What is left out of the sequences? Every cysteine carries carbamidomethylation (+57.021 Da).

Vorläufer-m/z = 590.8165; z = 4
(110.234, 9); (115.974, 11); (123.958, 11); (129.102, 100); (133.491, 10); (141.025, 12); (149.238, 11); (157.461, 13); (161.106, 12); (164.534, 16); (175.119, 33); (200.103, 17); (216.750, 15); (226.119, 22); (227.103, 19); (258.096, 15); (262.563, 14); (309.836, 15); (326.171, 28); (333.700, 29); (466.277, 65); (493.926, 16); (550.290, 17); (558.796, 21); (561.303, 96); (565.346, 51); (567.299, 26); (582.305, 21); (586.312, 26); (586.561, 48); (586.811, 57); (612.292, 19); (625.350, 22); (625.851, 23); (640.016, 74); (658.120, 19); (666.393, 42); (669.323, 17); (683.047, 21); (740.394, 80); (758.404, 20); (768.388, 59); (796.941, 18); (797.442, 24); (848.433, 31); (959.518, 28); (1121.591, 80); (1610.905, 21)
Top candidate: AQDKPEVITEKPAGTETVYKR (99%)
Mods: none; Precursor mass error: -0.6 ppm; Observed mass: 2359.237 Da
Fragment assignments: 561.303 = y10^2 | 1121.591 = y10 | 740.394 = y13^2 | 640.016 = y17^3 | 466.277 = y3 | 768.388 = b7 | 586.811 = precursor-NH3^4 isotope | 565.346 = y4 | 586.561 = precursor-NH3^4 | 666.393 = y5 | 175.119 = y1 | 333.700 = y5^2 | 959.518 = y17^2 | 326.171 = internal-PEV | 586.312 = precursor-H2O^4 | 797.442 = y14^2 isotope | 625.851 = y11^2 isotope | 625.350 = y11^2 | 226.119 = internal-PAG | 227.103 = internal-PE | 796.941 = y14^2 | 669.323 = b6 | 200.103 = b2 | 493.926 = y13^3

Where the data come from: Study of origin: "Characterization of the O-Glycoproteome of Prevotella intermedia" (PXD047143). Sample organism: Prevotella intermedia ATCC 25611 = DSM 20706. Sample details: strain: ATCC 25611. The sample was digested using trypsin. Instrument: Orbitrap Fusion Lumos.